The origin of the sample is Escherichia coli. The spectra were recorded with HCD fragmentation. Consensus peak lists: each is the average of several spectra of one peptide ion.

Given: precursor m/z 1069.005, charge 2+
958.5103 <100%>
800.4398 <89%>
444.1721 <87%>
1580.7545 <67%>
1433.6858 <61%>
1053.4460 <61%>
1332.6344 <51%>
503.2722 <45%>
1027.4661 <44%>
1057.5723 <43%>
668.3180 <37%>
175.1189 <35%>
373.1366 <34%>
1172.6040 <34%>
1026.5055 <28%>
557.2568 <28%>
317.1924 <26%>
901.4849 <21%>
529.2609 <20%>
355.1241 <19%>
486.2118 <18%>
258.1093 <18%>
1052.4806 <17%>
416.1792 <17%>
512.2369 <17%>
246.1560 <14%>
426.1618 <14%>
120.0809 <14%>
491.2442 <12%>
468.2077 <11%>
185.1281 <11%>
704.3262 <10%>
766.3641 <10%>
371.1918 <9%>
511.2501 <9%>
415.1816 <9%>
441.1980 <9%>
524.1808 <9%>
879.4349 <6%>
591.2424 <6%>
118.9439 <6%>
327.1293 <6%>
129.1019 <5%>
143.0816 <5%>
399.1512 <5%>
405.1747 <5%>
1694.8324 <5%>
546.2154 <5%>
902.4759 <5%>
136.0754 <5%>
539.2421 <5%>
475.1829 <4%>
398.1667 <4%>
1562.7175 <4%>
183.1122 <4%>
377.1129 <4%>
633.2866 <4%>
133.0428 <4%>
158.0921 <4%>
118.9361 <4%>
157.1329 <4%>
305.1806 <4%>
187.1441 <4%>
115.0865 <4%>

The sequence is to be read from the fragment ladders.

Precursor m/z 1069.005, charge 2+, neutral mass 2135.995 Da.

y fragments, read from the C-terminus, starting with one water and one proton (19.018):
y1 175.1189: +156.1011 = R
y2 246.1560: +71.0371 = A
y3 317.1924: +71.0364 = A
y4 503.2722: +186.0798 = W
y 800.4398: +297.1676 = an open gap
y 901.4849: +101.0451 = T
y 958.5103: +57.0254 = G
y 1057.5723: +99.0620 = V
y 1172.6040: +115.0317 = D
y 1332.6344: +160.0304 = a gap that could be C + G
y 1433.6858: +101.0514 = T
y 1580.7545: +147.0687 = F
MH+ - last y ion: 556.25 = an open gap

b ions in order from the N-terminus, measured from a proton (1.007):
b2 143.0816: +142.0743 = maybe A + A
b3 258.1093: +115.0277 = D
b4 373.1366: +115.0273 = D
b5 444.1721: +71.0355 = A
b6 557.2568: +113.0847 = L/I
b7 704.3262: +147.0694 = F

So far the sequence reads [142.0743 Da]DDALFT[160.0304 Da]DVGT[297.1676 Da]WAAR, with masses in place of the unread parts. Mass does not tell L from I, so L stands for either.

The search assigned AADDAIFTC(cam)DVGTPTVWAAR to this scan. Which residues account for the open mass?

Gap 142.0743 -> AA (142.074)
Gap 160.0304 -> C(cam) (160.031)
Gap 297.1676 -> PTV (297.169)
The peptide's calculated mass is 2135.995 Da.

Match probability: 0.99
Interpreted peaks:
* 175.1189 = y1 +R
* 246.1560 = y2 +A
* 317.1924 = y3 +A
* 503.2722 = y4 +W
* 800.4398 = y7 +PTV
* 901.4849 = y8 +T
* 958.5103 = y9 +G
* 1057.5723 = y10 +V
* 1172.6040 = y11 +D
* 1332.6344 = y12 +C(cam)
* 1433.6858 = y13 +T
* 1580.7545 = y14 +F
* 143.0816 = b2 +AA
* 258.1093 = b3 +D
* 373.1366 = b4 +D
* 444.1721 = b5 +A
* 557.2568 = b6 +I
* 704.3262 = b7 +F
* 158.0921 = y1-NH3
* 355.1241 = b4-H2O
* 426.1618 = b5-H2O
* 539.2421 = b6-H2O
* 115.0865 = a2
* 416.1792 = a5
* 529.2609 = a6
* 157.1329 = int. AI-CO
* 185.1281 = int. AI
* 377.1129 = int. TC(cam)D
* 415.1816 = int. DDAI
* 524.1808 = int. FTC(cam)D
* 120.0809 = F immonium
* 133.0428 = C(cam) immonium
* 902.4759 = y8+i